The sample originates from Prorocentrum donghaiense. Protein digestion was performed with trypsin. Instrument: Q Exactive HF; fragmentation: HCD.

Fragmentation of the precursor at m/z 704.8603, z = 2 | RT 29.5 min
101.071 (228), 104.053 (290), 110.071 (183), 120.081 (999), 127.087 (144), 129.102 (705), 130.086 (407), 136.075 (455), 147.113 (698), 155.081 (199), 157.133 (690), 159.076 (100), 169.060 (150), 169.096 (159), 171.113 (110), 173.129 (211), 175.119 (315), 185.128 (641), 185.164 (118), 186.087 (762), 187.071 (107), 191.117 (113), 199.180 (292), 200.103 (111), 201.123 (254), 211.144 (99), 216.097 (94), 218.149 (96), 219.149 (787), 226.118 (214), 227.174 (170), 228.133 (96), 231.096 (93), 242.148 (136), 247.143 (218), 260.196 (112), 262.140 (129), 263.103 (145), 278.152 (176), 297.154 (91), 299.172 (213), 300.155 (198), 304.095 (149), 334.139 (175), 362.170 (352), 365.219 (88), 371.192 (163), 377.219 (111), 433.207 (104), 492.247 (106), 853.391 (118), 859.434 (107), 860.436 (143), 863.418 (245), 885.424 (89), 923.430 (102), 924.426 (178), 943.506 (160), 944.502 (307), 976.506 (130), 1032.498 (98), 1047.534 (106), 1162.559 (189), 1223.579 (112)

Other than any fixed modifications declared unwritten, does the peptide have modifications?
Modifications to report: none.

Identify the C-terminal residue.
K, that is, lysine.

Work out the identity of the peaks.
mz,ion
120.081,imm(F)
219.149,a2+
129.102,y1-H2O+
147.113,y1+
130.086,y1-NH3+
362.170,b3+
104.053,imm(M)
863.418,y7+
247.143,b2+
299.172,int ALN
300.155,int DAL
1162.559,y10+
278.152,y2+
334.139,int FDA
976.506,y8+
377.219,y3+
492.247,y4+
1047.534,y9+
433.207,b4+
1032.498,b9+

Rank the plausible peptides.
VFDALNEKDVMK - 0.99

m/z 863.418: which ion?
The ion y7+ accounts for m/z 863.418: the last 7 residues (NEKDVMK), charge 1+.

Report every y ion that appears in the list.
y1, y2, y3, y4, y7, y8, y9 and y10.

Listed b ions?
b2, b3, b4 and b9.